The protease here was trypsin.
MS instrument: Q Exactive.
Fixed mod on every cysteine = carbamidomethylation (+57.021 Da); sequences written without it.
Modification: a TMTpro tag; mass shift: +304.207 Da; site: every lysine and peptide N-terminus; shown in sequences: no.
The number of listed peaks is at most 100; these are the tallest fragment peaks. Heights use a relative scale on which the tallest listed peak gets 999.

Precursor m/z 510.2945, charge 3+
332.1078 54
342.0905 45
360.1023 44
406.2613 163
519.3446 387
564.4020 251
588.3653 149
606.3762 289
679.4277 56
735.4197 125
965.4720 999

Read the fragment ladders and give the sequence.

Since the precursor at m/z 510.2945 has charge 3+, its neutral mass is 1527.862 Da.

b-ion ladder, read starting at the N-terminus, from a single proton (1.007):
b1 406.2613: +405.2540 = T with the terminal +304.21
b2 519.3446: +113.0833 = L/I
b3 606.3762: +87.0316 = S
b4 735.4197: +129.0435 = E
b6 965.4720: +230.0523 = a gap consistent with D + D
From the last b ion to the whole peptide (MH+, less water): 545.39 = a gap that may be K(+304.21) + L/I (this step gives no order)

Sequence with mass gaps: TLSE[gap 230.0523][gap 545.39]. L = Leu or Ile.

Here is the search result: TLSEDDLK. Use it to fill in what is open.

230.0523 = DD (calculated 230.054)
545.39 = LK[TMTpro] (calculated 545.386)
Calculated mass 1527.864 Da; observed 1527.862 Da.

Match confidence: firm
Peak assignments: b6+ at 965.4720, b2+ at 519.3446, b3+ at 606.3762, y2+ at 564.4020, b1+ at 406.2613, b3-H2O+ at 588.3653, b4+ at 735.4197, y3+ at 679.4277, int SED at 332.1078, int EDD-H2O at 342.0905, int EDD at 360.1023